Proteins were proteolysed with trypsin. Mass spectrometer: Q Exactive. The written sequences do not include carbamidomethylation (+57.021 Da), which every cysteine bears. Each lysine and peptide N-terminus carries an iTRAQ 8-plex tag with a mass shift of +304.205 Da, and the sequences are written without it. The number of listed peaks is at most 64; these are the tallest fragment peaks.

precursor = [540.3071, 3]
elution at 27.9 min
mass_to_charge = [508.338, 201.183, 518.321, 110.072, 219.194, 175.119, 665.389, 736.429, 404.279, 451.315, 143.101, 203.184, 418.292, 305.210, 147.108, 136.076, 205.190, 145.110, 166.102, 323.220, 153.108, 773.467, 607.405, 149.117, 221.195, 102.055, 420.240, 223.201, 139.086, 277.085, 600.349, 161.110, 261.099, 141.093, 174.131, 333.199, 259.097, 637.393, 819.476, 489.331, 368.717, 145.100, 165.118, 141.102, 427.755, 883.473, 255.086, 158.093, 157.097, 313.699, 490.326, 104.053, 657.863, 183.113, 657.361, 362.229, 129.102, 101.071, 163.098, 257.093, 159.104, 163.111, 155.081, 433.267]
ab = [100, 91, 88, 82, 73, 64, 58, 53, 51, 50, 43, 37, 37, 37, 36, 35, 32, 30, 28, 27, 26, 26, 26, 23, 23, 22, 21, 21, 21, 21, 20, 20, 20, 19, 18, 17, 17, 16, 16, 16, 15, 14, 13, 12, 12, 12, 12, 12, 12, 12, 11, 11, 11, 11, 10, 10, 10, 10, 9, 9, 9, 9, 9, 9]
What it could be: {"VNFAM(+15.99)EVGK": "99%"}
Modifications: oxidation on M5
Theoretical neutral mass: 1617.9010 Da
Mass error: -0.9 ppm
Matched intensity: 30%
Cleavages seen: 7 of 8
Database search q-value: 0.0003
Protein match: Pyruvate kinase (PK-like, A0A126FC30)
Taxon: Ctenopharyngodon idella
Observed mass: 1617.899 Da
Order taken from the database: M5-E6
Peak annotations:
102.055  imm. E
104.053  imm. M
305.210  whole tag
404.279  b1
451.315  y1
490.326  a2
508.338  y2
518.321  b2
607.405  y3
637.393  a3
665.389  b3
736.429  b4